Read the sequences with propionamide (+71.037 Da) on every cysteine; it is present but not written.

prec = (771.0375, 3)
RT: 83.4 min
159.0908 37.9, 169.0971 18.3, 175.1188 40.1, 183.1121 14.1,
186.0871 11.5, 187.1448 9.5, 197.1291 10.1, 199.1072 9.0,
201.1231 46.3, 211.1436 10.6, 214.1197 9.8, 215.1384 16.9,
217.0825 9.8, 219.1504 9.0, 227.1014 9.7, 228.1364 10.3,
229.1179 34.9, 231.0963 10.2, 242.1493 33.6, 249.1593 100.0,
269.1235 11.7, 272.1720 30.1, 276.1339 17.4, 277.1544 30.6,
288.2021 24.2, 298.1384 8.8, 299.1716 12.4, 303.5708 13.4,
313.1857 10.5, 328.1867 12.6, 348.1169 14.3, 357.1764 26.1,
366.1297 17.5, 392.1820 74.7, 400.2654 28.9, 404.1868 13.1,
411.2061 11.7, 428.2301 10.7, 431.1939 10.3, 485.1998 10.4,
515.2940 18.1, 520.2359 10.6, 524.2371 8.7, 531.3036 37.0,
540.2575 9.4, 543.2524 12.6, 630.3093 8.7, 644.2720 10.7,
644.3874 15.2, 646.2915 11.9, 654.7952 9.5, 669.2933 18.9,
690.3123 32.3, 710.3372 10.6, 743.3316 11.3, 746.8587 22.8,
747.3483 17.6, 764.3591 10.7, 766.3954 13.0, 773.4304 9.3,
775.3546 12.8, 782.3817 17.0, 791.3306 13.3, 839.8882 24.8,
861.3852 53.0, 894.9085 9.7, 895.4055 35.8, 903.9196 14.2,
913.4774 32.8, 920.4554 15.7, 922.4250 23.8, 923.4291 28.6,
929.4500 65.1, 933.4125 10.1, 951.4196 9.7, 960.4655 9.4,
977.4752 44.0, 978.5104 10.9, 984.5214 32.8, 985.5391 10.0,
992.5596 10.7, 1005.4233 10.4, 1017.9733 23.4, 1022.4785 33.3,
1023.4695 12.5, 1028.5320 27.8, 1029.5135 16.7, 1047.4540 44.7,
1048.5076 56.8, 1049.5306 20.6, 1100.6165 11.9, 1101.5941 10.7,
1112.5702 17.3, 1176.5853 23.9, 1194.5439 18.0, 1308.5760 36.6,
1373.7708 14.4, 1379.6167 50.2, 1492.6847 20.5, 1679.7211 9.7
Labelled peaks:
159.0908  immonium W
175.1188  y1
249.1593  a2
272.1720  y2
277.1544  b2
299.1716  int LAN
357.1764  int DIQ
392.1820  b3
400.2654  y3
428.2301  int IQW
431.1939  y7 2+
515.2940  y4
524.2371  y8 2+
543.2524  int DIQW
654.7952  y10 2+
690.3123  y11 2+
746.8587  y12 2+
839.8882  y13 2+
861.3852  y7
894.9085  y14-H2O 2+
895.4055  y14-NH3 2+
903.9196  y14 2+
960.4655  y15 2+
1017.9733  y16 2+
1047.4540  y8
1194.5439  y9
1308.5760  y10
1379.6167  y11
1492.6847  y12
Candidates, best first:
1) YLDIQWLANFWGCDDKPR: 0.99
PTMs: only the fixed ones | Formula: C107H151N27O29S | Calculated monoisotopic mass: 2310.0892 Da | Mass error: +0.6 ppm | Backbone bonds with an ion: 14 of 17 | Taxon: Bos taurus | Observed mass: 2310.091 Da | Specificity: one end was not made by the enzyme

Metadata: The sample was obtained from Bos taurus. The sample: strain: German Holstein; material: kidney cortex and medulla; medium: total mixed ration, 15% crude protein. Cleaved with trypsin. Recorded on Q Exactive HF.